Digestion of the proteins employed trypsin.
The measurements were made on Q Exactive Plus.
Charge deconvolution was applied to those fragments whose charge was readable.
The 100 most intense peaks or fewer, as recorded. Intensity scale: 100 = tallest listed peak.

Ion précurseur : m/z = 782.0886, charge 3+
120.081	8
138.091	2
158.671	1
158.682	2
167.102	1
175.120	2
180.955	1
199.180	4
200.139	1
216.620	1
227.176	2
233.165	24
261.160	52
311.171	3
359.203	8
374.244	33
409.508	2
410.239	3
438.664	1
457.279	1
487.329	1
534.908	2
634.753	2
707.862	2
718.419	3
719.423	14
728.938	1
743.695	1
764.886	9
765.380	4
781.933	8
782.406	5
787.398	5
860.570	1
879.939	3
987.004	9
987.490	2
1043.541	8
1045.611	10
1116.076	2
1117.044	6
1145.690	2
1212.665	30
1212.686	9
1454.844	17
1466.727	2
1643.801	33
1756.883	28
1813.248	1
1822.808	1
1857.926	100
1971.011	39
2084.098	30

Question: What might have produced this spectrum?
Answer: IFLITLDNSDPSLKSGNGIPSR
Chance of being right: 99%

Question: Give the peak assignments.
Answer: 175.120: y1; 359.203: y3; 787.398: y8; 1212.665: y12; 707.862: y14^2; 764.886: y15^2; 1643.801: y16; 1756.883: y17; 1857.926: y18; 1971.011: y19; 2084.098: y20; 1116.076: y21^2; 261.160: b2; 374.244: b3; 487.329: b4; 233.165: a2; 199.180: int LI-28; 227.176: int LI; 120.081: imm(F); 765.380: y15^2 iso1